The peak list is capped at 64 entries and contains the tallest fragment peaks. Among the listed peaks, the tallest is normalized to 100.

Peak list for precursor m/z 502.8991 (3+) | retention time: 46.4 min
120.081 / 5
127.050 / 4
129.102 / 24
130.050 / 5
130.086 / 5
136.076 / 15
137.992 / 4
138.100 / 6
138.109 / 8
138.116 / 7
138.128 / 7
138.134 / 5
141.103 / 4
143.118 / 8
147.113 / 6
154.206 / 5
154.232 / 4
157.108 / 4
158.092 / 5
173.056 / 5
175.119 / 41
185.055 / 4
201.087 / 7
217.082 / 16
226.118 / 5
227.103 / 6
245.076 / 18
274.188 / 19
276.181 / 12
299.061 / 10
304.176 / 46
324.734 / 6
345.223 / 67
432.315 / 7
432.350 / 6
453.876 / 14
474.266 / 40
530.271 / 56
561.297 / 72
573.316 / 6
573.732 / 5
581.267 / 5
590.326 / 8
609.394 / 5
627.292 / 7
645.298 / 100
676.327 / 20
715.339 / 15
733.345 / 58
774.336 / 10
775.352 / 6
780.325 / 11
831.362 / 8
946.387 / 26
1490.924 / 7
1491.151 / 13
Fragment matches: 120.081 [Imm-F], 157.108 [y1-H2O], 158.092 [y1-NH3], 173.056 [internal-GD], 175.119 [y1], 201.087 [internal-EA], 217.082 [internal-SE], 227.103 [internal-PE], 245.076 [internal-ED], 274.188 [y2], 276.181 [a2], 304.176 [b2], 345.223 [y3], 474.266 [y4], 530.271 [b4], 561.297 [y5], 627.292 [b5-H2O], 645.298 [b5], 676.327 [y6], 715.339 [y7-H2O], 733.345 [y7], 774.336 [b6], 831.362 [b7], 946.387 [b8]
Top candidate: RFPEDEGDSEAVR - 0.99
Theoretical neutral mass: 1505.6746 Da
Mass error: +0.5 ppm
Matched intensity: 74%
Order taken from the database: R1-F2, P3-E4

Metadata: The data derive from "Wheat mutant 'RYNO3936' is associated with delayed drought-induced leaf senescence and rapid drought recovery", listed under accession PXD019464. Species sampled: Triticum aestivum. Proteins were proteolysed with trypsin. Instrument for these spectra: Orbitrap Fusion.